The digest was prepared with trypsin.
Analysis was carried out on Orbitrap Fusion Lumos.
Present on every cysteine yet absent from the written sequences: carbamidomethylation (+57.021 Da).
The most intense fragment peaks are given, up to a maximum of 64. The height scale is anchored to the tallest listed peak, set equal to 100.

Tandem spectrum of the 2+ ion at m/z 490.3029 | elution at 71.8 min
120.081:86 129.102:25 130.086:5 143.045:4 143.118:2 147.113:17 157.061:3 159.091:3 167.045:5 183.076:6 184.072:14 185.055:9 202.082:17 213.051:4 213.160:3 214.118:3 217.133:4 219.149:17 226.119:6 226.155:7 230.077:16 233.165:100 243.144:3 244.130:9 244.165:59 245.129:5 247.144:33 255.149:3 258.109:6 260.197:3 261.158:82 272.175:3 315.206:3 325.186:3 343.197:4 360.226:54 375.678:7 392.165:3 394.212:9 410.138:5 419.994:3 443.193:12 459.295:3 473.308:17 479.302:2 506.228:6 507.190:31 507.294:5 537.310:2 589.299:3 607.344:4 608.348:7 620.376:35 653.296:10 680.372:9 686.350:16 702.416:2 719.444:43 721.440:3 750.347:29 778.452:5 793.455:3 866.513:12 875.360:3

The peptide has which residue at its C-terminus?
Lysine [K].

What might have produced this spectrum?
LFVFIVNK, 99%

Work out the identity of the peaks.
[(120.08, "F immonium"), (129.10, "y1-H2O+"), (130.09, "y1-NH3+"), (147.11, "y1+"), (213.16, "internal IV"), (214.12, "internal VN"), (219.15, "internal FV-CO"), (233.17, "a2+"), (243.14, "b2-H2O+"), (244.13, "y2-NH3+"), (247.14, "internal FV"), (261.16, "b2+"), (343.20, "y3-NH3+"), (360.23, "b3+"), (394.21, "internal FVF"), (459.30, "internal VFIV"), (473.31, "y4+"), (479.30, "a4+"), (507.29, "b4+"), (620.38, "b5+"), (702.42, "y6-NH3+"), (719.44, "b6+"), (866.51, "y7+")]

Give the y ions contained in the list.
y1, y4 and y7.

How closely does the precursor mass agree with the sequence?
We calculate m/z 490.3024, so the error is +1.0 ppm.